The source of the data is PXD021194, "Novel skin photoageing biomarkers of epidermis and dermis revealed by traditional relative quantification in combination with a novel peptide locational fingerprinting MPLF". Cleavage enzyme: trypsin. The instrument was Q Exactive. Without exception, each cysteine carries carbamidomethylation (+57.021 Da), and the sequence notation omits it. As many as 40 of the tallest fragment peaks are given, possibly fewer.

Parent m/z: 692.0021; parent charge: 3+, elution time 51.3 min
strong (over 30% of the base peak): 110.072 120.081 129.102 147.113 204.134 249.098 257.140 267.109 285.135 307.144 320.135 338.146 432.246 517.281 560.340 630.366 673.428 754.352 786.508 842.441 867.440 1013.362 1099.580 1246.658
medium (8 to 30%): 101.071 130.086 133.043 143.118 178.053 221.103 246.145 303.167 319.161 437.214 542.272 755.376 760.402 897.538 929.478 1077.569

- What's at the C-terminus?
  Lysine, i.e. K.

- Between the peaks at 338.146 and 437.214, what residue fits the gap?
  The gap equals 99.068 and corresponds to valine (V), which has a residue mass of 99.068.

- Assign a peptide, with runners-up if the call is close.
  EHAVEGDCDFQLLKLDGK
Posterior probability: 0.99

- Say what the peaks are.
  147.113 is y1, 204.134 is y2, 319.161 is y3, 432.246 is y4, 560.340 is y5, 673.428 is y6, 786.508 is y7, 267.109 is b2, 338.146 is b3, 437.214 is b4, 1013.362 is b9, 129.102 is y1-H2O, 130.086 is y1-NH3, 897.538 is y8-NH3, 249.098 is b2-H2O, 320.135 is b3-H2O, 101.071 is immonium Q, 110.072 is immonium H, 120.081 is immonium F, 133.043 is immonium C(cam)

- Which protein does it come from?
  Alpha-2-HS-glycoprotein (AHSG, P02765), residues 107 to 124.

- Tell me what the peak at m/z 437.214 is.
  That's b4 at m/z 437.214, in other words the first 4 residues (EHAV), charge 1+.